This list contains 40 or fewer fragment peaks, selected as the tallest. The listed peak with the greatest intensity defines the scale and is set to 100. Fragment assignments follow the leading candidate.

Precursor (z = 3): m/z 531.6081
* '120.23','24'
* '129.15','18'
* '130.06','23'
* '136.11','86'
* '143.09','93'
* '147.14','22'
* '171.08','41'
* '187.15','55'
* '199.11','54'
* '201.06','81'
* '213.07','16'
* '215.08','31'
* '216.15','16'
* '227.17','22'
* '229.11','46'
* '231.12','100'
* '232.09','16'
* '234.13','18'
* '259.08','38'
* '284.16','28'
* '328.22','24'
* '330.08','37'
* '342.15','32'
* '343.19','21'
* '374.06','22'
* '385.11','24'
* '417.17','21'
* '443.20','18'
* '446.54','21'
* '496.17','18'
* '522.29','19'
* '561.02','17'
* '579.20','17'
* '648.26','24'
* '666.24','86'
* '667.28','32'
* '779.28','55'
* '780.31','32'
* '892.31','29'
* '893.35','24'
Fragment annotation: y1 (147.14), y2 (284.16), y3 (385.11), y4 (522.29), y5 (579.20), y6 (666.24), y7 (779.28), y8 (892.31), y8^2 (446.54), y10^2 (561.02), b2 (259.08), b3 (374.06), y6-18 (648.26), a2 (231.12), y1-17 or b2^2 (130.06), imm. F (120.23), y6 iso1 (667.28), y7 iso1 (780.31)
Leading candidate: (-17.03)-QFDVDILISGHTHK
Conf.: 0.99
Also possible: none in contention
PTMs: ammonia loss on the N-terminus | Calculated monoisotopic mass: 1591.7995 Da | Precursor mass error: +1.9 ppm | Bonds covered: 11 of 13 | From protein: Vacuolar protein sorting-associated protein 29 (Vps29, Q9QZ88) | Position in protein: 105-118 | Protein's organism: Mus musculus | Observed mass: 1591.802 Da | Order not fixed by the main ion series: Q1-F2, D5-I6

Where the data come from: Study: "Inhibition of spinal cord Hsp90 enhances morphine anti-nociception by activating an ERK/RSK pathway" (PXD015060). Derived from Mus musculus. Experimental condition: material: spinal cord lysate; extract: SDS-PAGE gel slice, in-gel trypsin digest. These spectra were measured on Orbitrap Fusion Lumos. Expect fragment mass errors of up to 0.5 m/z.